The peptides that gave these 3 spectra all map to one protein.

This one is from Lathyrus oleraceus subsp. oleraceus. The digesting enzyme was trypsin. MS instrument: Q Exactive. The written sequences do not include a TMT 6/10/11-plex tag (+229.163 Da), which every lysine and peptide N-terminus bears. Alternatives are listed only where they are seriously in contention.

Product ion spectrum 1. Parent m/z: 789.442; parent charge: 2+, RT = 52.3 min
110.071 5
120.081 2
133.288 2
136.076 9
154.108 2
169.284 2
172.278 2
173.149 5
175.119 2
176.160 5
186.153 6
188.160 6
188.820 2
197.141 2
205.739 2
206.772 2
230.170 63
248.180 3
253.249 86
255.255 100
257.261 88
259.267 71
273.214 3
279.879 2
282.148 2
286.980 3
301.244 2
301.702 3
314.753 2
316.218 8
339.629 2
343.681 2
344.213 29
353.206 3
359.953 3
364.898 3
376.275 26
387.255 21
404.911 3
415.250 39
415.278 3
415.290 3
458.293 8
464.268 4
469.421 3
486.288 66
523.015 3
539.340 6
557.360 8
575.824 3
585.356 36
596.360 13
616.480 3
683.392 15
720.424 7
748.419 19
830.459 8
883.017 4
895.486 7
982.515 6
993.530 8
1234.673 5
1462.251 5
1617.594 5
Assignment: NAAVYFSGYK, 99%
Peak identities: imm(F) at 120.081, imm(Y) at 136.076, tag ion at 230.170, a1 at 316.218, b1 at 344.213, y1 at 376.275, a2 at 387.255, b2 at 415.250, a3 at 458.293, b3 at 486.288, y2 at 539.340, a4 at 557.360, b4 at 585.356, y3 at 596.360, y4 at 683.392, a5 at 720.424, b5 at 748.419, y5 at 830.459, b6 at 895.486, b7 at 982.515, y6 at 993.530, y9 at 1234.673

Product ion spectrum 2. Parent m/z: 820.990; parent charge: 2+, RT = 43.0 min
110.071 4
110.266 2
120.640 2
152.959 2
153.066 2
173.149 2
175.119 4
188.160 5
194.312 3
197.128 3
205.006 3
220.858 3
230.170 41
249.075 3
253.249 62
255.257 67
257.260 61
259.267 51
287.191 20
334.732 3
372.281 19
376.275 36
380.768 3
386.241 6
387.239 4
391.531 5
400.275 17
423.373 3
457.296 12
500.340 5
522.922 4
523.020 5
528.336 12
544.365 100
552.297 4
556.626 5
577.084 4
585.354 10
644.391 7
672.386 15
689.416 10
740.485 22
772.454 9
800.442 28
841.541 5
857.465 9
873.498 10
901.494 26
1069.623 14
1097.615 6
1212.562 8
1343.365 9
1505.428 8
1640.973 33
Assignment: GIGAGSQTPVPAK, 99%
Peak identities: int. PV at 197.128, tag ion at 230.170, b1 at 287.191, a2 at 372.281, y1 at 376.275, b2 at 400.275, b3 at 457.296, a4 at 500.340, b4 at 528.336, y3 at 544.365, b5 at 585.354, a6 at 644.391, b6 at 672.386, y5 at 740.485, a7 at 772.454, b7 at 800.442, y6 at 841.541, a8 at 873.498, b8 at 901.494, a10 at 1069.623, b10 at 1097.615, precursor at 1640.973

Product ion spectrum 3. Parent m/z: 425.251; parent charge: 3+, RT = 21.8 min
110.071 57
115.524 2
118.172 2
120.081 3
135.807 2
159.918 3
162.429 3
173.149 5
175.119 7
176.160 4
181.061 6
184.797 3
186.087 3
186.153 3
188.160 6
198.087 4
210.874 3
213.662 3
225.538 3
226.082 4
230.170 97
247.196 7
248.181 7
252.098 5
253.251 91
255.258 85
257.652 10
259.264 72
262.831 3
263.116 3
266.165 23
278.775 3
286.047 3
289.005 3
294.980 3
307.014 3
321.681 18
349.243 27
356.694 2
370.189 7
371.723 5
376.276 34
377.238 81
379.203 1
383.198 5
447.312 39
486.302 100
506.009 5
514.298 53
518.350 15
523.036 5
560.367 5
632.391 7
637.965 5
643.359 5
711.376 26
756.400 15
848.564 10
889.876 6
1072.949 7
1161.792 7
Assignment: FHQNAAK, 99%
Peak identities: imm(H) at 110.071, imm(F) at 120.081, int. NA at 186.087, tag ion at 230.170, b2++ at 257.652, b3++ at 321.681, a1 at 349.243, b4-NH3++ at 370.189, y1 at 376.276, b1 at 377.238, y2 at 447.312, a2 at 486.302, b2 at 514.298, y3 at 518.350, y4 at 632.391, b4 at 756.400

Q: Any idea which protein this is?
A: Histone deacetylase hdt1 (KIW84_074497, A0A9D4VRF6, Pisum sativum).

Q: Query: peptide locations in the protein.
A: NAAVYFSGYK (91-100), GIGAGSQTPVPAK (236-248), FHQNAAK (278-284).

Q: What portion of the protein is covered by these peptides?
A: The peptides include 30 of the 327 residues of the protein (9%).